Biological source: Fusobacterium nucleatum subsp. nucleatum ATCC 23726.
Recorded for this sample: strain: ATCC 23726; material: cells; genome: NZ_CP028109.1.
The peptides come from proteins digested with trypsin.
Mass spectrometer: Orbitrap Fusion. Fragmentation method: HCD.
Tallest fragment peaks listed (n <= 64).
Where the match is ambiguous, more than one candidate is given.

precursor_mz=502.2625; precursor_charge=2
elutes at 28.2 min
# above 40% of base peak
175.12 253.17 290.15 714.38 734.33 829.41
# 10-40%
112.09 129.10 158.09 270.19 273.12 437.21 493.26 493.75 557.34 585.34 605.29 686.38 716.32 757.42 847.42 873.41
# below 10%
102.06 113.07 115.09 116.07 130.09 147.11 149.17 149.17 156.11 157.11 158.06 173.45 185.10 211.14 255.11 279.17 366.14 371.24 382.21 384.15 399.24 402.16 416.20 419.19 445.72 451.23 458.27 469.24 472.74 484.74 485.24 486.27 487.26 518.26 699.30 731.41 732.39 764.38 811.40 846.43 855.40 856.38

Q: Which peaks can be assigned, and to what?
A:
y1 +R	175.12
y2 +D	290.15
y3 +E	419.19
y4 +V	518.26
y5 +S	605.29
y6 +E	734.33
y7²⁺ +R	445.72
b2 +IR	270.19
b3 +E	399.24
b4 +S	486.27
b5 +V	585.34
b6 +E	714.38
b7 +D	829.41
y1-H2O	157.11
y1-NH3	158.09
y2-NH3	273.12
y3-NH3	402.16
y6-H2O	716.32
y7-NH3	873.41
y7-NH3²⁺	437.21
b2-NH3	253.17
b3-NH3	382.21
b4-NH3	469.24
b7-H2O	811.40
a3	371.24
a4	458.27
a5	557.34
a6	686.38
precursor-H2O²⁺	493.26
precursor-NH3²⁺	493.75
imm E	102.06
imm R-NH3	112.09

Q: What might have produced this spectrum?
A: IRESVEDR
Estimated probability: 99%